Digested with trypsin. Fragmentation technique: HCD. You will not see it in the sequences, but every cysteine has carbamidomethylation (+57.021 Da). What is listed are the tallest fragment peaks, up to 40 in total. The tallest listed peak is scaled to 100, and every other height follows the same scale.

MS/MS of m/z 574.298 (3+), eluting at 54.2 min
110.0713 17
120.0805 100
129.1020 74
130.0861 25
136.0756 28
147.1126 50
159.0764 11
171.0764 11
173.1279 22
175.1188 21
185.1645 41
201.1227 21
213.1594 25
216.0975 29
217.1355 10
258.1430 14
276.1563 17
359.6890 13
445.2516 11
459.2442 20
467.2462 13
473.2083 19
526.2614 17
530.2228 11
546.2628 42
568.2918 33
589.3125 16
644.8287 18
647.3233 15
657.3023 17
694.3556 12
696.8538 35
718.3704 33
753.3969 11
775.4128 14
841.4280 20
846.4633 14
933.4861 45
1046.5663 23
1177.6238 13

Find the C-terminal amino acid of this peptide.
Lysine, i.e. K.

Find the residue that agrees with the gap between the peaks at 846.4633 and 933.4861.
The residue matching the gap of 87.0228 is serine (S), residue mass 87.0320.

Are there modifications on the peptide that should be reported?
None to report.

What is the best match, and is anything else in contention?
1. QSLSQMLSAKLEEEK	high

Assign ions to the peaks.
129.1020 y1-H2O, 130.0861 y1-NH3, 147.1126 y1, 159.0764 internal SA, 173.1279 internal SL-CO, 201.1227 internal SL, 216.0975 b2, 258.1430 y2-H2O, 276.1563 y2, 467.2462 y8++, 526.2614 b5-H2O, 568.2918 precursor-H2O+++, 589.3125 y10++, 644.8287 y11-NH3++, 647.3233 y5, 657.3023 b6-H2O, 696.8538 y12++, 753.3969 y13++, 775.4128 y6, 846.4633 y7, 933.4861 y8, 1046.5663 y9, 1177.6238 y10